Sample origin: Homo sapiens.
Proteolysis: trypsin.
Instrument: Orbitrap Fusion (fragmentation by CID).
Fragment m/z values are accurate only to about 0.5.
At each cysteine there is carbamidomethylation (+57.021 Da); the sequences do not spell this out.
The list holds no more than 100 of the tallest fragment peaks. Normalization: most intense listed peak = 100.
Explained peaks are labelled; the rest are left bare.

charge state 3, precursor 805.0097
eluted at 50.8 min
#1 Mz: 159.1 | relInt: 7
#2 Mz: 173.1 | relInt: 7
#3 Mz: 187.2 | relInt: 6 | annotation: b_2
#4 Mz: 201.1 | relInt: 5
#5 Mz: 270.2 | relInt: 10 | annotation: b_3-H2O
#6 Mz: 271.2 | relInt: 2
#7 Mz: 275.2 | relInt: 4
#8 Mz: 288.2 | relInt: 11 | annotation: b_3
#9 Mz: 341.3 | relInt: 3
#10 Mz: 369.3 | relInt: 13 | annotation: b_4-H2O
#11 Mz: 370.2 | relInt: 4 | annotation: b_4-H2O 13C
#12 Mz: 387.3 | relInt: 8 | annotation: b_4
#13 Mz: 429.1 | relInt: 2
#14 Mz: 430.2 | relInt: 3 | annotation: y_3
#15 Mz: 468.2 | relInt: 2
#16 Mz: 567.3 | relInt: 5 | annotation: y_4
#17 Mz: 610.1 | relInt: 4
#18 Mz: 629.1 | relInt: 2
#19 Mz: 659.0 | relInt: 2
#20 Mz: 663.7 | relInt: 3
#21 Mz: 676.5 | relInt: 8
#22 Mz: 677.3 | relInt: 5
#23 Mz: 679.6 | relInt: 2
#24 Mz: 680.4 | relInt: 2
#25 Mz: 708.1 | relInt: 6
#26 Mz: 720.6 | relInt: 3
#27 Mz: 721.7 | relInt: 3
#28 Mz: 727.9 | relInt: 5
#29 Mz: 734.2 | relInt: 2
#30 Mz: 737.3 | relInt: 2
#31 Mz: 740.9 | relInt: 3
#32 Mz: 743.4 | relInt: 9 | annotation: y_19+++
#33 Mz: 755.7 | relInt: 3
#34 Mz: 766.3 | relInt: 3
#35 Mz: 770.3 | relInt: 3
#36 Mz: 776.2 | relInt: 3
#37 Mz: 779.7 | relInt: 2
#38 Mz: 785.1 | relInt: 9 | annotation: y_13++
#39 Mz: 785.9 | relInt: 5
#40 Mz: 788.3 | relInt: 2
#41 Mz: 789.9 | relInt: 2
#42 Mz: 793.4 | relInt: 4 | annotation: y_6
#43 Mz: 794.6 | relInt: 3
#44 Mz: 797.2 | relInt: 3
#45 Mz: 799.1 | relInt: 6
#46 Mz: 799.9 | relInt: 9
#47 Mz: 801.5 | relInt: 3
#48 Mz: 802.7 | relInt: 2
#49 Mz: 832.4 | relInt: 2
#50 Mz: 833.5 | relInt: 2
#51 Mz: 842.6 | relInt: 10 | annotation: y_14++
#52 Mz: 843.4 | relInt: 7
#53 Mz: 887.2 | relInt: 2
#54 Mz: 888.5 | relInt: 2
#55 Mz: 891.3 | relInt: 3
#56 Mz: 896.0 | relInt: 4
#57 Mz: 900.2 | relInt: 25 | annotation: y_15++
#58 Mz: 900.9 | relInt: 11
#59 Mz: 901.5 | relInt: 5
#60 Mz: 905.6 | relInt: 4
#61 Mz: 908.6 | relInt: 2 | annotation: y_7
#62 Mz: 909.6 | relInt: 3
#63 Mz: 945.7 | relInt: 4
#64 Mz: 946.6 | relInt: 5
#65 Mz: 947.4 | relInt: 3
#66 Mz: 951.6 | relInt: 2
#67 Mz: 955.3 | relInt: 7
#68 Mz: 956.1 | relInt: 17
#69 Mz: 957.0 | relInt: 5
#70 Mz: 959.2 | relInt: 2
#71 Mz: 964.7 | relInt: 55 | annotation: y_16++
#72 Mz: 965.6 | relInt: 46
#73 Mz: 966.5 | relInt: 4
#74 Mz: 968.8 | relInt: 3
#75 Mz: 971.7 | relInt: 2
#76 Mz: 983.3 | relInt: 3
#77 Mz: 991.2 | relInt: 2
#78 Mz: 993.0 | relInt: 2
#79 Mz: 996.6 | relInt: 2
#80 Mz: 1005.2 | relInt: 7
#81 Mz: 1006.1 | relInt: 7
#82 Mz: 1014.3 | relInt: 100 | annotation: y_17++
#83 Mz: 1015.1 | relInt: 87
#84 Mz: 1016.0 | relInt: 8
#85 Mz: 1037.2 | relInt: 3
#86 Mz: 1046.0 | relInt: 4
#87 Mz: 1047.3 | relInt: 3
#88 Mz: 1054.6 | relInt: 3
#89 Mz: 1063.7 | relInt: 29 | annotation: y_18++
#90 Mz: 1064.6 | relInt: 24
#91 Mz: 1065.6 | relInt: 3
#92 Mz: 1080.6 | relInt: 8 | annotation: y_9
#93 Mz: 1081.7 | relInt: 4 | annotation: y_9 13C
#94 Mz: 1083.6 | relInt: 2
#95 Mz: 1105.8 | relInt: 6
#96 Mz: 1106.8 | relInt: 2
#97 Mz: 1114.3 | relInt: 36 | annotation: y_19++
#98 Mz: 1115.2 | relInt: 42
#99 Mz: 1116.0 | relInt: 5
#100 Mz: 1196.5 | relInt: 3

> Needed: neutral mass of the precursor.
With 1.00728 as the proton mass, (m/z − 1.00728) × 3 = 2412.007 Da.

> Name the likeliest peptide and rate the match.
SVTVVEDDEDEDGDDLLHHHH (98%)